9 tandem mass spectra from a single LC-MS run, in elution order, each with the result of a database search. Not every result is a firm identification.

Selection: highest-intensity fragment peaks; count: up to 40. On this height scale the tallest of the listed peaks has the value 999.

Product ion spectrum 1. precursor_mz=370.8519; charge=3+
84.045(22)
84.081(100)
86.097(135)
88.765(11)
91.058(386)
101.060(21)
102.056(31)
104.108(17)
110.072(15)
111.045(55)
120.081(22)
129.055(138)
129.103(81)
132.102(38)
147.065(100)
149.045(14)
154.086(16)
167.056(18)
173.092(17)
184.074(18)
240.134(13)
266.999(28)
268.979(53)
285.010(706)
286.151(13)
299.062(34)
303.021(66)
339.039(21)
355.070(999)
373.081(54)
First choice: KEESM[Oxidation]KETL (about even, 60%)
Assignments: {"84.045": "imm E-H2O", "84.081": "imm K-NH3", "86.097": "imm L/I", "102.056": "imm E", "132.102": "y(1)", "240.134": "b(2)-H2O"}

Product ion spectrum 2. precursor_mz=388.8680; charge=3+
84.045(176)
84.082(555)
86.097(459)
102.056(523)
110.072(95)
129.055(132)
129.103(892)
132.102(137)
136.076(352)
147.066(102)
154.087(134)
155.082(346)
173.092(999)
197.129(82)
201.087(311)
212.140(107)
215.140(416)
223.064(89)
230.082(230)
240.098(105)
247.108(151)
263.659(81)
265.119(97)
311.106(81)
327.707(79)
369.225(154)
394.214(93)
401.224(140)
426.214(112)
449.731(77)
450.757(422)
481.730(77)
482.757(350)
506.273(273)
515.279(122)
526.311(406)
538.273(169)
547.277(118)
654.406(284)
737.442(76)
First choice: AEYM[Oxidation]KHTRL (almost certain, 99%)
Matched intensity: 63%
Assignments: {"84.045": "imm E-H2O", "84.082": "imm K-NH3", "86.097": "imm L/I", "102.056": "imm E", "110.072": "imm H", "132.102": "y(1)", "136.076": "imm Y", "173.092": "a(2)", "201.087": "b(2)", "263.659": "y(4)++", "311.106": "int. YM[Oxidation]", "327.707": "y(5)++", "369.225": "y(6)-CH4SO++", "401.224": "y(6)++", "450.757": "y(7)-CH4SO++", "482.757": "y(7)++", "515.279": "y(8)-CH4SO++", "526.311": "y(4)", "538.273": "y(8)-H2O++", "547.277": "y(8)++", "654.406": "y(5)", "737.442": "y(6)-CH4SO"}

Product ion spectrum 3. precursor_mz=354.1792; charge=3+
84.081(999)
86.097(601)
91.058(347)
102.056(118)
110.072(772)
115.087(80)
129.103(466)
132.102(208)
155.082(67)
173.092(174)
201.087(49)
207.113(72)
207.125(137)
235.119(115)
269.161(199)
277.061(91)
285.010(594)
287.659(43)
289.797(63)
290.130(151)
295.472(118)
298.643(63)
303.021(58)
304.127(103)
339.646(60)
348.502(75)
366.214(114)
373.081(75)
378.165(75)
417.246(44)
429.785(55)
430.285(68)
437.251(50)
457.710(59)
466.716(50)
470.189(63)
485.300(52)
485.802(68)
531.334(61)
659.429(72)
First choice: KEDNHAPHL (almost certain, 99%)
Matched intensity: 52%
Assignments: {"84.081": "imm K-NH3", "86.097": "imm L/I", "102.056": "imm E", "110.072": "imm H", "132.102": "y(1)", "269.161": "y(2)", "287.659": "y(5)++", "304.127": "b(5)-NH3++", "339.646": "b(6)-NH3++", "348.502": "parent-NH3+++", "366.214": "y(3)", "437.251": "y(4)", "457.710": "y(8)-H2O++", "466.716": "y(8)++", "470.189": "b(4)-NH3"}

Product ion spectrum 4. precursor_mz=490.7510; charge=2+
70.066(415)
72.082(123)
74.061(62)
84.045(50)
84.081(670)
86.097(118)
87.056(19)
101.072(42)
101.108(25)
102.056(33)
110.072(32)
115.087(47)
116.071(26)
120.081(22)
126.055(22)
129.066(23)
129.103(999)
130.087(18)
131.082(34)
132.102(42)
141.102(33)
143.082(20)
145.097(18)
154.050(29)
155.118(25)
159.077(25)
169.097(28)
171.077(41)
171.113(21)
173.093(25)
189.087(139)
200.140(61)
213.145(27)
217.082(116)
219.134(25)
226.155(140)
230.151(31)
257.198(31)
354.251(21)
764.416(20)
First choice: SETSTKQSL (about even, 50%)
Assignments: {"74.061": "imm T", "84.045": "imm E-H2O", "84.081": "imm K-NH3", "86.097": "imm L/I", "101.072": "imm Q", "101.108": "imm K", "102.056": "imm E", "132.102": "y(1)", "189.087": "a(2)", "217.082": "b(2)", "219.134": "y(2)", "764.416": "y(7)"}

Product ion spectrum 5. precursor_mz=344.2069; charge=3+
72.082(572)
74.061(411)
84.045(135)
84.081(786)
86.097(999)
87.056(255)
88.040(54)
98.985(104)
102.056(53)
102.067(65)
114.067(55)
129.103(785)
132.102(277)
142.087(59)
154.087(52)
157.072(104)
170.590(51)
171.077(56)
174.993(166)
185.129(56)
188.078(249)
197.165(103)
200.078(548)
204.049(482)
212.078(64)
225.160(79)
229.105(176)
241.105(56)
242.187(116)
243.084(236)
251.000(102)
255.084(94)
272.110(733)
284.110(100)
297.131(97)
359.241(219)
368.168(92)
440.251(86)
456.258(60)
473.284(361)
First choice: KLTNTNRAL (almost certain, 99%)
Matched intensity: 40%
Assignments: {"74.061": "imm T", "84.081": "imm K-NH3", "86.097": "imm L/I", "87.056": "imm N", "132.102": "y(1)", "185.129": "y(2)-H2O", "225.160": "b(2)-NH3", "242.187": "b(2)", "359.241": "y(3)", "440.251": "b(4)-NH3", "456.258": "y(4)-NH3", "473.284": "y(4)"}

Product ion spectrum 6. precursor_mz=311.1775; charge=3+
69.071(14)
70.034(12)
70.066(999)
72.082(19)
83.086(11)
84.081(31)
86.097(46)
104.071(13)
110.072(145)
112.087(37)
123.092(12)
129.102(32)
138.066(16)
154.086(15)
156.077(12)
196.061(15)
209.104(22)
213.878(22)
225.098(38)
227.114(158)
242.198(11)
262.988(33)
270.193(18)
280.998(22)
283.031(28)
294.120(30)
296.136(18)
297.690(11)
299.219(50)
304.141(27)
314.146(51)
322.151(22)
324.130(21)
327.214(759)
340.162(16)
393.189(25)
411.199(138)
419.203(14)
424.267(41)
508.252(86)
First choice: RLGPPPSHA (almost certain, 99%)
Matched intensity: 88%
Assignments: {"70.066": "imm P", "86.097": "imm L/I", "110.072": "imm H", "112.087": "imm R-NH3", "209.104": "y(2)-H2O", "225.098": "int. SH", "227.114": "y(2)", "242.198": "a(2)", "270.193": "b(2)", "296.136": "y(3)-H2O", "299.219": "a(3)", "304.141": "int. PSH-H2O", "314.146": "y(3)", "322.151": "int. PSH", "327.214": "b(3)", "393.189": "y(4)-H2O", "411.199": "y(4)", "419.203": "int. PPSH", "424.267": "b(4)", "508.252": "y(5)"}

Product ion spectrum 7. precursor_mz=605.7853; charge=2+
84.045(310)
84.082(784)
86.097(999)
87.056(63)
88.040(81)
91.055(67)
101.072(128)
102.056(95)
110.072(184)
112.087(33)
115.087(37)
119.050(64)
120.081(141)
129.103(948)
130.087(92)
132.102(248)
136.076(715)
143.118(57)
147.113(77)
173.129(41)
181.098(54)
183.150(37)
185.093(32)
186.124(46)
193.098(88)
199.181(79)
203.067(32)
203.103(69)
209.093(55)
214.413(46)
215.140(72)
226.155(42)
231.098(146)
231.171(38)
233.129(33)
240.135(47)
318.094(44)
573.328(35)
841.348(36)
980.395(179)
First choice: KEQNYSDDVL (about even, 60%)
Assignments: {"84.045": "imm E-H2O", "84.082": "imm K-NH3", "86.097": "imm L/I", "87.056": "imm N", "88.040": "imm D", "101.072": "imm Q", "102.056": "imm E", "132.102": "y(1)", "136.076": "imm Y", "231.171": "y(2)", "240.135": "b(2)-H2O", "318.094": "int. SDD", "980.395": "b(8)"}

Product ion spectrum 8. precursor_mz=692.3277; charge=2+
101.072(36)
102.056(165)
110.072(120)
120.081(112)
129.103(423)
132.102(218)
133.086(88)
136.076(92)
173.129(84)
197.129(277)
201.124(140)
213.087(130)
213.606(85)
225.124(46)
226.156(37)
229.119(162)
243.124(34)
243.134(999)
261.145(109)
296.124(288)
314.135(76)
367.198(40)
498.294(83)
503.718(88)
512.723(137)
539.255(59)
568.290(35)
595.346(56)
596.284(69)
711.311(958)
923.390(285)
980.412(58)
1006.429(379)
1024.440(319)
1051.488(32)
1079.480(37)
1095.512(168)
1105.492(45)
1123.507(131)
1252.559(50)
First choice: REFYDPDTVEL (almost certain, 99%)
Matched intensity: 78%
Assignments: {"102.056": "imm E", "120.081": "imm F", "132.102": "y(1)", "136.076": "imm Y", "173.129": "int. TV-CO", "201.124": "int. TV", "213.087": "int. DP", "229.119": "int. VE", "243.134": "y(2)-H2O", "261.145": "y(2)", "296.124": "int. PDT-H2O", "314.135": "int. PDT", "503.718": "b(8)-H2O++", "512.723": "b(8)++", "568.290": "a(4)", "596.284": "b(4)", "711.311": "b(5)", "923.390": "b(7)", "1006.429": "b(8)-H2O", "1024.440": "b(8)", "1095.512": "a(9)", "1105.492": "b(9)-H2O", "1123.507": "b(9)", "1252.559": "b(10)"}

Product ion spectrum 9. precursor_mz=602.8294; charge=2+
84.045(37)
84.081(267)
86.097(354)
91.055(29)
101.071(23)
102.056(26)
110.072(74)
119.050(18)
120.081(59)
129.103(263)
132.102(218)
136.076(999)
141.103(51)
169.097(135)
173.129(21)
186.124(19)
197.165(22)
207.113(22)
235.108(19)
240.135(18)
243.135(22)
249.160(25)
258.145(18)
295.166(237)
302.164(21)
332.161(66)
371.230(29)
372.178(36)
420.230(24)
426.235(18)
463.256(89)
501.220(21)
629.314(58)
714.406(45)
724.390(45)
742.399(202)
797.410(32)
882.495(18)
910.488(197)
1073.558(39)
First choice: KEIEEIPAYL (almost certain, 99%)
Matched intensity: 84%
Assignments: {"84.045": "imm E-H2O", "84.081": "imm K-NH3", "86.097": "imm L/I", "102.056": "imm E", "132.102": "y(1)", "136.076": "imm Y", "141.103": "int. PA-CO", "169.097": "int. PA", "207.113": "int. AY-CO", "235.108": "int. AY", "240.135": "b(2)-H2O", "243.135": "int. EI", "258.145": "b(2)", "295.166": "y(2)", "332.161": "int. PAY", "371.230": "b(3)", "372.178": "int. EIE", "420.230": "b(7)++", "463.256": "y(4)", "501.220": "int. EIEE", "629.314": "b(5)", "714.406": "a(6)", "724.390": "b(6)-H2O", "742.399": "b(6)", "882.495": "a(8)", "910.488": "b(8)", "1073.558": "b(9)"}

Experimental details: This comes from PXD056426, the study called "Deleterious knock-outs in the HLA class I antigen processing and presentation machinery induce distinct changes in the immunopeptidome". The material is from Homo sapiens. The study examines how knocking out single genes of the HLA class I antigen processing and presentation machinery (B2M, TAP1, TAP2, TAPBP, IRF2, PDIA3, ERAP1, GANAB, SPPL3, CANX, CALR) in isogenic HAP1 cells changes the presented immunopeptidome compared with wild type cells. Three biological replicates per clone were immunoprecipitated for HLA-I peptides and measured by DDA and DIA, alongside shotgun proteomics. The analysis was done without digesting the sample with a protease. The fragmentation method was HCD, and the measurements were made on Q Exactive HF.